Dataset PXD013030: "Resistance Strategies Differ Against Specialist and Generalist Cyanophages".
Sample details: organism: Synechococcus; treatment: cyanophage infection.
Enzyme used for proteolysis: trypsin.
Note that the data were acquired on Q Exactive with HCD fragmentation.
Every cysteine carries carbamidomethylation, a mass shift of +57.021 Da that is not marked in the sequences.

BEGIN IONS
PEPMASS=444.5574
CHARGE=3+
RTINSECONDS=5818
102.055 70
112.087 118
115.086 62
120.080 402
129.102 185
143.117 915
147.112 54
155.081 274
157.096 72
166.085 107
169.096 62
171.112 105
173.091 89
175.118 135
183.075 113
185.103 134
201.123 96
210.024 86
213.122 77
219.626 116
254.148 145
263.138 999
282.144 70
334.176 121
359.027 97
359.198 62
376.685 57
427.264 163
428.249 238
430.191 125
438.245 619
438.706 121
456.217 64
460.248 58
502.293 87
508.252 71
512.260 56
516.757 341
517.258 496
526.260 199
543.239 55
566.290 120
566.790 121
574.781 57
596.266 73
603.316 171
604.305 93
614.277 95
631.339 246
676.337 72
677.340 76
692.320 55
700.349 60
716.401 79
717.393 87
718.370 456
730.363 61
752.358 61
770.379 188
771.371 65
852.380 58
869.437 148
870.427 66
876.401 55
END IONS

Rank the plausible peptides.
EAVRPSDDKAPF, firm, 99%

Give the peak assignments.
166.085 y1+, 263.138 y2+, 334.176 y3+, 692.320 y6+, 876.401 y8+, 438.706 y8++, 516.757 y9++, 566.290 y10++, 430.191 y8-NH3++, 183.075 b2-H2O+, 282.144 b3-H2O+, 438.245 b4-H2O+, 219.626 b4-H2O++, 852.380 b8-H2O+, 526.260 b10-H2O++, 574.781 b11-H2O++, 102.055 a1+, 173.091 a2+, 456.217 int(RPSD), 543.239 int(PSDDK), 614.277 int(PSDDKA), 112.087 immonium R-NH3, 120.080 immonium F, 566.790 y10++ 13C